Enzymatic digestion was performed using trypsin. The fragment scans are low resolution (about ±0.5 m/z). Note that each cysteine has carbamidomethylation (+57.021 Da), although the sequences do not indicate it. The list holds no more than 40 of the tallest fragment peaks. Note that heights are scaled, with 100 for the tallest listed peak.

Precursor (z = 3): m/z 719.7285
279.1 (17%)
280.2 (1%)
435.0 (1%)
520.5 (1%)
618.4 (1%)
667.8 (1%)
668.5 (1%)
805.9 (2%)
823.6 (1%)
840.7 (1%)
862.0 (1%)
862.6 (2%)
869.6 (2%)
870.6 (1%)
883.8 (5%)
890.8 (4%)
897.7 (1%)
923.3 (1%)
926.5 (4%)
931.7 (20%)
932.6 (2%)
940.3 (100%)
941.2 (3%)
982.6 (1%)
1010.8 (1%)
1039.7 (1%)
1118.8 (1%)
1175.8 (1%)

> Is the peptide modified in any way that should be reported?
Nope.

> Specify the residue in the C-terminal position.
Y, that is, tyrosine.

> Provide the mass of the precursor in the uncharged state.
2156.164 Da = 3 × (m/z − 1.00728).

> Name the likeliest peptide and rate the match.
RELNNEILGPVVQFLGVPY
Posterior probability: 0.99
Competing matches: none

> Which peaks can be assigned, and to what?
279.1 is y2 | 890.8 is b16++ | 940.3 is b17++ | 1039.7 is b9 | 1175.8 is y11

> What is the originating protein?
Neuroligin-2 (Nlgn2, Q69ZK9, Mus musculus), residues 56 to 74; it is shared, with other genes numbering 1.

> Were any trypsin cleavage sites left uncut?
It contains 1, located after R1.